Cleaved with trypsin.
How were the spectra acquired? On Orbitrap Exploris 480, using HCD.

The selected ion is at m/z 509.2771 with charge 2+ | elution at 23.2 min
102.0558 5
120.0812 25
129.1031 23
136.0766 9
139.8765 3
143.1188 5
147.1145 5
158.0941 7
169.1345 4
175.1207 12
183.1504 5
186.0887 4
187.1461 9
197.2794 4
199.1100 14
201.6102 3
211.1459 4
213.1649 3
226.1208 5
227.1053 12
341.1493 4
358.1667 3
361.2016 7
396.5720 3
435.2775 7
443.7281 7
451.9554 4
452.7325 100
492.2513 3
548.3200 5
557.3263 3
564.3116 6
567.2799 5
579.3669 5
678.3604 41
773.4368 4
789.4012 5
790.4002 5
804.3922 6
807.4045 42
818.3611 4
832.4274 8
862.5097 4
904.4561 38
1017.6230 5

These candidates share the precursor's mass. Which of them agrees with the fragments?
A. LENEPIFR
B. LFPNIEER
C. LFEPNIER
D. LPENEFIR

The answer is LPENEFIR, option D.

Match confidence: 0.99
Annotation: y_1 (175.1207), y_3 (435.2775), y_4 (564.3116), y_5 (678.3604), y_6 (807.4045), y_7 (904.4561), y_7++ (452.7325), b_2 (211.1459), y_1-NH3 (158.0941), y_6-H2O (789.4012), y_7-H2O++ (443.7281), a_2 (183.1504), internal PE-CO (199.1100), internal PE (227.1053), internal PEN (341.1493), Imm-E (102.0558), Imm-F (120.0812)